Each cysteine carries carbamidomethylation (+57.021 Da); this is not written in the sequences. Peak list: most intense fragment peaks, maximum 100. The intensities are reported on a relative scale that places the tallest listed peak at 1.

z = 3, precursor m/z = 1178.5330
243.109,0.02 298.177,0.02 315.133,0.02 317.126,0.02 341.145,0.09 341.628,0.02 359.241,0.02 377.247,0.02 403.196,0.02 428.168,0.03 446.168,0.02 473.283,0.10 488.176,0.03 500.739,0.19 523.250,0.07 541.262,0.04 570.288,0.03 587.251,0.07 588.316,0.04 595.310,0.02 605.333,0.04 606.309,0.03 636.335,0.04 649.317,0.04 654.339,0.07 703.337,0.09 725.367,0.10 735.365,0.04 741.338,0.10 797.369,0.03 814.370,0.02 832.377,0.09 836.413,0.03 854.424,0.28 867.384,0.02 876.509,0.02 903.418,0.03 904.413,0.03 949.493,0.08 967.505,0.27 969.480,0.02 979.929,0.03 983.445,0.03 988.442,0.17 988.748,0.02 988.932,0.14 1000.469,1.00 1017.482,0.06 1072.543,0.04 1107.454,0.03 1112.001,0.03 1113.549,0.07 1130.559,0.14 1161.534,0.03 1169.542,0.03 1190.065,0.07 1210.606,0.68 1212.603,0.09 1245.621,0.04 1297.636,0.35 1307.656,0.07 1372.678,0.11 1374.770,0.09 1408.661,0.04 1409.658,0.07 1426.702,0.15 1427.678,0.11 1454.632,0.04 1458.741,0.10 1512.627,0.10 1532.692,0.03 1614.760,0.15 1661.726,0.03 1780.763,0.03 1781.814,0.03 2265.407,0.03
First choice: IPQDSIAEIYNQCEEQGMESPLPAEDDNAIR selected as M+1
Reliability: 90%
Theoretical neutral mass: 3531.5770 Da
From protein: Nuclear pore complex protein Nup107 (NUP107, P57740)
Protein positions: 715-745
Precursor neutral mass: 3532.577 Da (M+1 peak)
Annotated peaks: internal NQ at 243.11, internal SPL at 298.18, internal QGM at 317.13, internal PQD at 341.15, y3 at 359.24, internal EQGM at 446.17, y4 at 473.28, y9++ at 500.74, b5-H2O at 523.25, b5 at 541.26, y5 at 588.32, b6-H2O at 636.34, y12++ at 649.32, b6 at 654.34, y6 at 703.34, y7-H2O at 814.37, y7 at 832.38, b8-H2O at 836.41, b8 at 854.42, y8 at 903.42, b9-H2O at 949.49, b9 at 967.51, y9-NH3 at 983.45, y9 at 1000.47, y10 at 1113.55, b10 at 1130.56, y11 at 1210.61, y12 at 1297.64, b12 at 1372.68, y13-H2O at 1408.66, y13-NH3 at 1409.66, y13 at 1426.70, b13 at 1532.69, y15 at 1614.76, b14 at 1661.73

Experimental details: This sample is of Homo sapiens origin. Recorded for this sample: run type: fraction series; strain: Hep3B; material: cells; health: hepatocellular carcinoma; method: Q Exactive, data-dependent LC-MS/MS; fraction: fraction 23. Frag. method: HCD.